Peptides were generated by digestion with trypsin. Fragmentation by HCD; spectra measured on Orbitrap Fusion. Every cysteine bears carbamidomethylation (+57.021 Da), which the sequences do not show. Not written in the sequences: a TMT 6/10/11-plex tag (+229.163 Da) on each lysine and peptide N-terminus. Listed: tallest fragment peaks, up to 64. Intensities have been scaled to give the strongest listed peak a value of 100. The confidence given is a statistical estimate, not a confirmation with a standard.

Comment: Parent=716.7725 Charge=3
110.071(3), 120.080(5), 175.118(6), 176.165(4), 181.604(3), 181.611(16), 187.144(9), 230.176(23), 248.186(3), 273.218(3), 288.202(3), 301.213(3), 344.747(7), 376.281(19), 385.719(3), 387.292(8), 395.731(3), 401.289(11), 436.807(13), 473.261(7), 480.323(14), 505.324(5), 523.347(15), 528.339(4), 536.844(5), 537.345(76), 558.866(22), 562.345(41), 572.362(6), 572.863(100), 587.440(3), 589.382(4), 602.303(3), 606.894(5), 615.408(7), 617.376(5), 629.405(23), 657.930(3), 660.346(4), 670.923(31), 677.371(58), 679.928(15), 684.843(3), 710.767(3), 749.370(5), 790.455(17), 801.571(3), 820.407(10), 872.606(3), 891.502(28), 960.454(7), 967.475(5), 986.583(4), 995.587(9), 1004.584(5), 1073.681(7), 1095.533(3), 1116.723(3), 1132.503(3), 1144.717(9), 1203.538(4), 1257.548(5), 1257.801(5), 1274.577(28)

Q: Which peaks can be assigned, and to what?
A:
| m/z | ion |
|---|---|
| 376.281 | y1 |
| 505.324 | y2 |
| 562.345 | y3 |
| 677.371 | y4 |
| 790.455 | y5 |
| 395.731 | y5^2 |
| 891.502 | y6 |
| 1004.584 | y7 |
| 587.440 | b1 |
| 344.747 | b2^2 |
| 801.571 | b3 |
| 401.289 | b3^2 |
| 872.606 | b4 |
| 436.807 | b4^2 |
| 480.323 | b5^2 |
| 1073.681 | b6 |
| 537.345 | b6^2 |
| 1144.717 | b7 |
| 572.863 | b7^2 |
| 1257.801 | b8 |
| 629.405 | b8^2 |
| 679.928 | b9^2 |
| 660.346 | y4-NH3 |
| 986.583 | y7-H2O |
| 528.339 | b6-H2O^2 |
| 670.923 | b9-H2O^2 |
| 1116.723 | a7 |
| 710.767 | prec-H2O^3 |

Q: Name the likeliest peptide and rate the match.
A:
1. KTIASNAITIN(deam)GEK (confidence 99%)